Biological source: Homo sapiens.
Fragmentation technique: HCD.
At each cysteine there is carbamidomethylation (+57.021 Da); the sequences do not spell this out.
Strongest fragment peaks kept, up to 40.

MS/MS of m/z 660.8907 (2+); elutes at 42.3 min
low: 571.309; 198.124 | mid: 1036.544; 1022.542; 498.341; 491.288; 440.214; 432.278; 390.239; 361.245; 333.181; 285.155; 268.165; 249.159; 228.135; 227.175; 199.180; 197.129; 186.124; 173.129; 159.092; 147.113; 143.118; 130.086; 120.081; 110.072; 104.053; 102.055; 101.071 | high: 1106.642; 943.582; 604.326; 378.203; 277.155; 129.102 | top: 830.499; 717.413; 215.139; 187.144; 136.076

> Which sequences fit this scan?
TLYLIIGDATLK [99%]

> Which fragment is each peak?
y1-H2O at 129.102, y1-NH3 at 130.086, Imm-Y at 136.076, y1 at 147.113, a2 at 187.144, b2-H2O at 197.129, LI-CO internal at 199.180, b2 at 215.139, LI internal at 227.175, LY-CO internal at 249.159, LY internal at 277.155, y3 at 361.245, b3 at 378.203, LYL internal at 390.239, y4 at 432.278, b4 at 491.288, y6 at 604.326, y7 at 717.413, y8 at 830.499, y9 at 943.582, y10 at 1106.642

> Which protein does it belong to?
Dolichyl-diphosphooligosaccharide--protein glycosyltransferase subunit 2 (RPN2, P04844), residues 480 to 491.